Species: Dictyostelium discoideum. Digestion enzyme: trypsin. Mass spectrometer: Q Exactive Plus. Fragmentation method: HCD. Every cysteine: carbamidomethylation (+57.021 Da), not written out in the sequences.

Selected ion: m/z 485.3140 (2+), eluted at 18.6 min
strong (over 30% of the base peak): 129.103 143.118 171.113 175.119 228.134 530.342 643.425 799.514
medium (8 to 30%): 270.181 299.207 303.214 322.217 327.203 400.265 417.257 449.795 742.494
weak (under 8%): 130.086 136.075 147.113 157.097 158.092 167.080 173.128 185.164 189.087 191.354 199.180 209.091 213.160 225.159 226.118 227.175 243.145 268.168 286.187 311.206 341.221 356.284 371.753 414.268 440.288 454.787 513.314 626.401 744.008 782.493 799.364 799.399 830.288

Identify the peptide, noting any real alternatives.
AVGVIINKR (confidence 0.99)

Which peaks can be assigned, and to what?
internal VG-CO = 129.103; a_2 = 143.118; internal VG = 157.097; y_1-NH3 = 158.092; b_2 = 171.113; y_1 = 175.119; internal VI-CO = 185.164; internal II-CO = 199.180; internal VI = 213.160; internal II = 227.175; b_3 = 228.134; internal NK = 243.145; internal GVI = 270.181; y_2-NH3 = 286.187; a_4 = 299.207; y_2 = 303.214; y_5^2 = 322.217; b_4 = 327.203; internal IIN = 341.221; y_6^2 = 371.753; y_7^2 = 400.265; y_3 = 417.257; b_5 = 440.288; y_8^2 = 449.795; y_4-NH3 = 513.314; y_4 = 530.342; y_5-NH3 = 626.401; y_5 = 643.425; y_6 = 742.494; y_7-NH3 = 782.493; y_7 = 799.514

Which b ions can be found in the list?
b2, b3, b4 and b5.

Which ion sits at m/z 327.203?
m/z 327.203: b_4, the first 4 residues (AVGV), charge 1+.

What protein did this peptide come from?
Large ribosomal subunit protein eL21 (rpl21, Q54X53), residues 71 to 79.